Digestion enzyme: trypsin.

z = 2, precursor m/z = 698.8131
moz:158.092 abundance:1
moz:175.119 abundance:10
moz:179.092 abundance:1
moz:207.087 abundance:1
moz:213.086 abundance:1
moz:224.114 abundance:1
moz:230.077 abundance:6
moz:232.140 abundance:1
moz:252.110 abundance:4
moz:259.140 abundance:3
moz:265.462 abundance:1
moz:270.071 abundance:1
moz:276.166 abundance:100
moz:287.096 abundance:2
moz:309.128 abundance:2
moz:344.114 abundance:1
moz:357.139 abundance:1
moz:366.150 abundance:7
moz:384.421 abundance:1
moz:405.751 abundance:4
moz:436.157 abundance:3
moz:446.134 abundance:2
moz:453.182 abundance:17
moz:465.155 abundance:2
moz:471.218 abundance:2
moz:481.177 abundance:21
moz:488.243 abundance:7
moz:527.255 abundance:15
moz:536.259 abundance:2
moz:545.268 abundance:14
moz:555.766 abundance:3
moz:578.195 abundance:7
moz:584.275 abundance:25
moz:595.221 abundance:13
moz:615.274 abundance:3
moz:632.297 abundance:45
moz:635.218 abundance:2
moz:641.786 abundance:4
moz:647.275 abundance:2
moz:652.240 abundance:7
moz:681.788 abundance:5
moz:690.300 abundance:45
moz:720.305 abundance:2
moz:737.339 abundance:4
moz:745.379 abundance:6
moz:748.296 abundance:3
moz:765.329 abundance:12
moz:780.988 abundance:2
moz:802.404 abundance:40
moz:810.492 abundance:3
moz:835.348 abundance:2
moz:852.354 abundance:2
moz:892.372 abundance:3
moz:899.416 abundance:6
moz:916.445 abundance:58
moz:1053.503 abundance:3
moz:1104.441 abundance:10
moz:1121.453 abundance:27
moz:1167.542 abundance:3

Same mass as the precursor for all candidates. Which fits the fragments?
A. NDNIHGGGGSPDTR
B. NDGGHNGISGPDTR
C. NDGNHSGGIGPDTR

Choice B, NDGGHNGISGPDTR. Ion matches (b and y): 13 for A, 23 for B and 12 for C.

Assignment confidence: 0.99
What each peak is:
* 158.092 = y1-NH3
* 175.119 = y1
* 213.086 = internal PD
* 224.114 = internal HN-CO
* 230.077 = b2
* 252.110 = internal HN
* 259.140 = y2-NH3
* 270.071 = b3-NH3
* 276.166 = y2
* 287.096 = b3
* 309.128 = internal GHN
* 344.114 = b4
* 357.139 = internal SGPD
* 366.150 = internal GGHN
* 453.182 = a5
* 471.218 = y4-NH3
* 481.177 = b5
* 488.243 = y4
* 527.255 = y10++
* 545.268 = y5
* 555.766 = y11++
* 578.195 = b6-NH3
* 584.275 = y12++
* 595.221 = b6
* 615.274 = y6-NH3
* 632.297 = y6
* 635.218 = b7-NH3
* 641.786 = y13++
* 652.240 = b7
* 690.300 = precursor-NH3++
* 745.379 = y7
* 748.296 = b8-NH3
* 765.329 = b8
* 802.404 = y8
* 852.354 = b9
* 899.416 = y9-NH3
* 916.445 = y9
* 1053.503 = y10
* 1104.441 = b12-NH3
* 1121.453 = b12
* 1167.542 = y12